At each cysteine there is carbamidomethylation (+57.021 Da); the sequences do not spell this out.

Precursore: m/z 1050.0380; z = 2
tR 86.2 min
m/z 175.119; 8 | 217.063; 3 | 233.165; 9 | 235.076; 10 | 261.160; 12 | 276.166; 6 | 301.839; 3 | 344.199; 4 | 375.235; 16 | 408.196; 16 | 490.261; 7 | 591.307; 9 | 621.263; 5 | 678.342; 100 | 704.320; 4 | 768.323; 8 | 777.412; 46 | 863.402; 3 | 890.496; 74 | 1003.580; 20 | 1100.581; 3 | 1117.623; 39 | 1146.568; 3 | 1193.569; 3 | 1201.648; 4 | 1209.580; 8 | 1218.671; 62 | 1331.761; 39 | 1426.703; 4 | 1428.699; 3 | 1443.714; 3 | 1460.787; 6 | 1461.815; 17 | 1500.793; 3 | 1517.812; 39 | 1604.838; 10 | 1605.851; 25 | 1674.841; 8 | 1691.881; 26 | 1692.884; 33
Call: FLM[Oxidation]SSGELTNILVSTDVTR (confident, 99%)
Mods: oxidation on M3 | Calculated monoisotopic mass: 2098.0616 Da | Precursor mass error: -0.1 ppm | Share of listed intensity explained: 91% | Bonds covered: 17 of 18 | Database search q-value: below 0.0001 | Taxon: Sordaria macrospora | Observed mass: 2098.061 Da
Identified fragments: y1 = 175.119, internal-M[Oxidation]S-H2O = 217.063, a2 = 233.165, internal-M[Oxidation]S = 235.076, b2 = 261.160, y2 = 276.166, b3-CH4SO = 344.199, y3 = 375.235, b3 = 408.196, y4 = 490.261, y5 = 591.307, b6-H2O = 621.263, y6 = 678.342, b7-CH4SO = 704.320, b7 = 768.323, y7 = 777.412, b8-H2O = 863.402, y8 = 890.496, y9 = 1003.580, y10 = 1117.623, y11-NH3 = 1201.648, b11 = 1209.580, y11 = 1218.671, y12 = 1331.761, y13 = 1460.787, y14-NH3 = 1500.793, y14 = 1517.812, y15 = 1604.838, y16-NH3 = 1674.841, y16 = 1691.881, y16 M+1 = 1692.884

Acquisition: Sample: Sordaria macrospora. The sample: strain: R19027 (wild type); genotype: wild type; genome: PRJNA391581; material: mycelium; time: 7 days; medium: BMM liquid medium; method: trypsin digestion, pH 8. enzyme=trypsin.